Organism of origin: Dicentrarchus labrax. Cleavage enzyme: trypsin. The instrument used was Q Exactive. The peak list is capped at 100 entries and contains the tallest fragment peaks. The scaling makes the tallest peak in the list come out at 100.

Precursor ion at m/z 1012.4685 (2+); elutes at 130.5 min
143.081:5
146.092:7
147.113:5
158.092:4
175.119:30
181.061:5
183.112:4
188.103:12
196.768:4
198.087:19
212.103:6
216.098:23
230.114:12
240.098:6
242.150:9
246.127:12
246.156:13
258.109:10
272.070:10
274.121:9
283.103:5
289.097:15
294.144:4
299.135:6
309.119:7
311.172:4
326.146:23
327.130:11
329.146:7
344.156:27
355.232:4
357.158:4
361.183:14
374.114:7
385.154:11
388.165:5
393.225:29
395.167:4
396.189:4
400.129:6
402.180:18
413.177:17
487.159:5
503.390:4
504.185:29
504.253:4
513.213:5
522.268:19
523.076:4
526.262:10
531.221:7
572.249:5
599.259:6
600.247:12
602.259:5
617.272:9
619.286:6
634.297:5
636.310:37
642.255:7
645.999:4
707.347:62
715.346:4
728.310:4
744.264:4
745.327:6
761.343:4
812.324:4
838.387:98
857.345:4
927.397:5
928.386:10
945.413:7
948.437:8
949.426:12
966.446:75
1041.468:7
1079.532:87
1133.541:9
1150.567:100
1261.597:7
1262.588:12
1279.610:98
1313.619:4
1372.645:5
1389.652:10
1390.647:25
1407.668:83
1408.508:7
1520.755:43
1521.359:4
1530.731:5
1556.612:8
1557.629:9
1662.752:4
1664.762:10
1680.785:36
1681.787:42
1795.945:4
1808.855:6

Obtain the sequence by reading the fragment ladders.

The uncharged mass of the precursor at m/z 1012.4685 (2+) is 2022.922 Da.

Start at 19.018 (water plus a proton) and follow the y series from the C-terminus:
y1 175.119: +156.101 = R
y2 246.156: +71.037 = A
y3 393.225: +147.069 = F
y4 522.268: +129.043 = E
y5 636.310: +114.042 = N
y6 707.347: +71.037 = A
y7 838.387: +131.040 = M
y8 966.446: +128.059 = Q
y9 1079.532: +113.086 = L/I
y10 1150.567: +71.035 = A
y11 1279.610: +129.043 = E
y12 1407.668: +128.058 = Q
y13 1520.755: +113.087 = L/I
y14 1680.785: +160.030 = C(+57.02)
y15 1808.855: +128.070 = Q
From the last y ion to the whole peptide (MH+): 215.07 = a gap that may be N + T, or Q + S (this step gives no order)

Reading the b ions from the N-terminus, with a proton (1.007) as the start:
b2 216.098: +215.091 = a gap that may be N + T, or Q + S (this step gives no order)
b3 344.156: +128.058 = Q
b4 504.185: +160.029 = C(+57.02)
b5 617.272: +113.087 = L/I
b6 745.327: +128.055 = Q
b8 945.413: +200.086 = a gap that may be A + E (this step gives no order)

Partial sequence: <215.091>QC(cam)LQEALQMANEFAR. Mass does not tell L from I, so L stands for either.

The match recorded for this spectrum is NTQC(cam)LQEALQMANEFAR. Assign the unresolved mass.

215.091 = NT (calculated 215.091)
Peptide mass: 2022.925 Da (calculated).

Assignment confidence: 0.99
Matched peaks: 158.092 is y1-NH3, 175.119 is y1, 188.103 is a2, 198.087 is b2-H2O, 212.103 is int TQ-H2O, 216.098 is b2, 230.114 is int TQ, 240.098 is int QE-H2O, 242.150 is int LQ, 246.127 is int C(cam)L-CO, 246.156 is y2, 258.109 is int QE, 274.121 is int C(cam)L, 289.097 is int QC(cam), 326.146 is b3-H2O, 327.130 is b3-NH3, 329.146 is int QEA, 344.156 is b3, 393.225 is y3, 402.180 is int QC(cam)L, 487.159 is b4-NH3, 504.185 is b4, 504.253 is y4-H2O, 522.268 is y4, 531.221 is int C(cam)LQE, 599.259 is b5-H2O, 600.247 is b5-NH3, 617.272 is b5, 619.286 is y5-NH3, 636.310 is y5, 707.347 is y6, 728.310 is b6-NH3, 745.327 is b6, 838.387 is y7, 857.345 is b7-NH3, 927.397 is b8-H2O, 928.386 is b8-NH3, 945.413 is b8, 948.437 is y8-H2O, 949.426 is y8-NH3, 966.446 is y8, 1041.468 is b9-NH3, 1079.532 is y9, 1133.541 is y10-NH3, 1150.567 is y10, 1261.597 is y11-H2O, 1262.588 is y11-NH3, 1279.610 is y11, 1389.652 is y12-H2O, 1390.647 is y12-NH3, 1407.668 is y12, 1520.755 is y13, 1680.785 is y14, 1681.787 is y14 isotope, 1808.855 is y15